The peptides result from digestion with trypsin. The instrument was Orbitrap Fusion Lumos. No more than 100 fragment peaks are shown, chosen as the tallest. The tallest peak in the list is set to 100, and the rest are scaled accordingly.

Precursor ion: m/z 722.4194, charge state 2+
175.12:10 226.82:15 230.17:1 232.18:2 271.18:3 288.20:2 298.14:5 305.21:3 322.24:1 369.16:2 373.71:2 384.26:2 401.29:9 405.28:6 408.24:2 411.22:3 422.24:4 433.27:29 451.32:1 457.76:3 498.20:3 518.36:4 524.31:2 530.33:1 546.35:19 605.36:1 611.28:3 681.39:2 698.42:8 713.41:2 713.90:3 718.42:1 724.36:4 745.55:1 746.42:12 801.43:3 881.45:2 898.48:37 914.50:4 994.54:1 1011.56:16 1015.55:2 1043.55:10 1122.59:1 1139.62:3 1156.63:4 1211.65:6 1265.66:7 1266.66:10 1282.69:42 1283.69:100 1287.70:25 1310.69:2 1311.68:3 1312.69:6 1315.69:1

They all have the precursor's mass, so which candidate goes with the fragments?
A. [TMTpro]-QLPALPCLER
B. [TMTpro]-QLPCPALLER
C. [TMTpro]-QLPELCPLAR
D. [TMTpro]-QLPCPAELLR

D, sequence [TMTpro]-QLPCPAELLR.

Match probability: 99%
Peak labels: y1 = 175.12, y2-NH3 = 271.18, y2 = 288.20, int. PAE = 298.14, intact tag = 305.21, int. PCPA = 369.16, y3-NH3 = 384.26, y3 = 401.29, a1 = 405.28, int. PAEL = 411.22, b1 = 433.27, int. PCPAE = 498.20, a2 = 518.36, int. PAELL = 524.31, y4 = 530.33, b2 = 546.35, int. PCPAEL = 611.28, y6-NH3 = 681.39, y6 = 698.42, precursor-H2O++ = 713.41, precursor-NH3++ = 713.90, a4 = 718.42, b4 = 746.42, y7 = 801.43, y8-NH3 = 881.45, y8 = 898.48, b6 = 914.50, y9-NH3 = 994.54, y9 = 1011.56, a7 = 1015.55, b7 = 1043.55, b8 = 1156.63